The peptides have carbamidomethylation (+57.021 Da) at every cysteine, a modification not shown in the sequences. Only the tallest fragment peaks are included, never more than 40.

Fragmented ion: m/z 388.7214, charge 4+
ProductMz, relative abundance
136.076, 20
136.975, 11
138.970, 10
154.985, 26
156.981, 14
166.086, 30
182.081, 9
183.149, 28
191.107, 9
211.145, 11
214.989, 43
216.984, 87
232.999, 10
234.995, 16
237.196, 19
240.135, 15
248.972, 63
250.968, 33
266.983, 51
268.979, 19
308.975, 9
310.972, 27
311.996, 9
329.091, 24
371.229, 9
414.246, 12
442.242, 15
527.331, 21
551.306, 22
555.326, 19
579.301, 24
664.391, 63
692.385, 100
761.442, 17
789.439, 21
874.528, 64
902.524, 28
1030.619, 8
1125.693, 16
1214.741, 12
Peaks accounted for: [(166.086, "y1+"), (414.246, "a4+"), (442.242, "b4+"), (527.331, "a5+"), (555.326, "b5+"), (664.391, "a6+"), (692.385, "b6+"), (761.442, "a7+"), (789.439, "b7+"), (874.528, "a8+"), (902.524, "b8+"), (1030.619, "b9+"), (1125.693, "b10-H2O+"), (1214.741, "b11+")]
Call: IDRGIHPIKIADGF
P(correct): 0.99
PTMs: none; Formula: C71H114N20O19; Theoretical neutral mass: 1550.8569 Da; Precursor mass error: -0.3 ppm; Protein match: T-complex protein 1 subunit epsilon (cct-5, P47209); Taxon: Caenorhabditis elegans; Precursor neutral mass: 1550.856 Da

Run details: Sample organism: Caenorhabditis elegans. Sample details: strain: syp-4::ha(ie29); gfp::cosa-1(meIs8); genotype: HA-tagged SYP-4, GFP-tagged COSA-1; material: meiotic nuclei from germline; time: young adult (48 hours after L1); medium: peptone-enriched nematode growth medium with E. coli OP50; treatment: bait: anti-HA antibody (SYP-4::HA); extract: anti-HA immunoprecipitation, in-gel digestion. Proteolysis was carried out with chymotrypsin.